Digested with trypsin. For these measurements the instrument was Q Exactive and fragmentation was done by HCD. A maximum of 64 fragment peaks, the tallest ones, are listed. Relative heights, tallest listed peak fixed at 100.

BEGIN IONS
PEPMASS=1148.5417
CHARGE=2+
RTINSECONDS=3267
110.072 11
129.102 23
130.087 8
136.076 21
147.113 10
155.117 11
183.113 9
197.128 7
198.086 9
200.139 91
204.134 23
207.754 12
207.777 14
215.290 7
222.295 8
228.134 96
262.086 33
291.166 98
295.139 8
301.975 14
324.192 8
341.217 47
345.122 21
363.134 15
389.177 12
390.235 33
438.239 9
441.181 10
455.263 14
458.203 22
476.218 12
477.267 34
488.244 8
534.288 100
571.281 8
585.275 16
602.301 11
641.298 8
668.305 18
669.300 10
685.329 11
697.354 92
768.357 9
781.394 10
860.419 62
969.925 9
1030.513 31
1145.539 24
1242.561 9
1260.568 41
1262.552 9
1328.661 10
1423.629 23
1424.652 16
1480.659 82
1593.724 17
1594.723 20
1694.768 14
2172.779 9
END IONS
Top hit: NLLNM(+15.99)TLGYDDGLYYGSVSGK
Confidence: 0.99
Elemental formula: C101H154N24O35S; Matched intensity: 81%; Backbone bonds with an ion: 18 of 20; Precursor neutral mass: 2295.069 Da; Order not fixed by the main ion series: N1-L2, G12-L13
Fragment ions: 534.29 = y(6), 291.17 = y(3), 228.13 = b(2), 697.35 = y(7), 200.14 = a(2), 1480.66 = y(14), 860.42 = y(8), 341.22 = b(3), 1260.57 = y(12), 477.27 = y(5), 262.09 = NM(+15.99) internal, 390.24 = y(4), 1030.51 = y(10), 1145.54 = y(11), 129.10 = y(1)-H2O, 204.13 = y(2), 1423.63 = y(13), 345.12 = NM(+15.99)T-H2O internal, 136.08 = imm. Y, 1594.72 = y(15) iso1, 1593.72 = y(15), 585.28 = b(5)-NH3, 363.13 = NM(+15.99)T internal, 1694.77 = y(16), 455.26 = b(4), 476.22 = LNM(+15.99)T internal, 685.33 = b(6)-H2O, 602.30 = b(5), 147.11 = y(1), 1242.56 = y(12)-H2O, 969.93 = y(18)-NH3²⁺, 438.24 = b(4)-NH3, 324.19 = b(3)-NH3, 130.09 = y(1)-NH3